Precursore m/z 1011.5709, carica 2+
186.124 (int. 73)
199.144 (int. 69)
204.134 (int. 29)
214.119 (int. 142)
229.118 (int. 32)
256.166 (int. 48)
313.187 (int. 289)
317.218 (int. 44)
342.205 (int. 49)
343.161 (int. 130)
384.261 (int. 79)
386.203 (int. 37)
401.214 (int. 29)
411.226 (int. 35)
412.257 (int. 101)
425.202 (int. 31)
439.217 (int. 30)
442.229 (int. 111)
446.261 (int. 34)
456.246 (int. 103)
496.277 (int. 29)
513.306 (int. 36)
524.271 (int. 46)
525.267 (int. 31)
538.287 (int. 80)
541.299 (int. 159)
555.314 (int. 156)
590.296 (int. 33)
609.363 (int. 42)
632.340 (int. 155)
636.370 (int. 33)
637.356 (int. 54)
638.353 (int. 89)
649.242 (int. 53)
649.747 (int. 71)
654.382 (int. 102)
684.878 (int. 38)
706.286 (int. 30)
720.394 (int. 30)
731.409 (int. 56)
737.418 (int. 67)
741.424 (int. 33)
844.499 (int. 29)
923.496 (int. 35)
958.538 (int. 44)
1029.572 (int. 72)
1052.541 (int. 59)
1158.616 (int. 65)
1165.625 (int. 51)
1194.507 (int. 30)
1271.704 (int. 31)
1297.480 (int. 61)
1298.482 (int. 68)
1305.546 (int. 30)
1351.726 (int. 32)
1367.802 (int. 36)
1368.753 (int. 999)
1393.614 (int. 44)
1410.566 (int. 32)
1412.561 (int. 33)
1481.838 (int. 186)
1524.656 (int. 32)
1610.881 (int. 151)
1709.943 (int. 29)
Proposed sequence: VVNVELPIEANLVWQ(deam)LGK (confidence 99%)
Modifications: deamidation on Q15 | Molecular formula: C94H152N22O27 | Monoisotopic mass: 2021.1197 Da | Backbone bonds with an ion: 15 of 17 | Protein's organism: Homo sapiens | Order not fixed by the main ion series: G17-K18
Identified fragments:
y2-H2O: 186.124
b2: 199.144
y2: 204.134
VN internal: 214.119
VE internal: 229.118
b3: 313.187
y3: 317.218
VEL internal: 342.205
NVE internal: 343.161
a4: 384.261
PIEA internal: 411.226
b4: 412.257
VNVE internal: 442.229
y4: 446.261
NVEL internal: 456.246
a5: 513.306
b5-NH3: 524.271
PIEAN internal: 525.267
b5: 541.299
y5: 632.340
b6-H2O: 636.370
b6-NH3: 637.356
PIEANL internal: 638.353
b6: 654.382
y12++: 684.878
y6: 731.409
y13++: 741.424
y7: 844.499
y8: 958.538
y9: 1029.572
y10: 1158.616
y11: 1271.704
y12-NH3: 1351.726
y12: 1368.753
y13: 1481.838
y14: 1610.881
y15: 1709.943

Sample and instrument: Sampled organism(s): Homo sapiens. The sample: run type: fraction series; material: cell lysate tryptic digest; method: 2D SCX-RP UHPLC-MS/MS, long gradients; fraction: SCX 20 mM salt step. Proteins were cut into peptides with trypsin. The fragmentation method was HCD.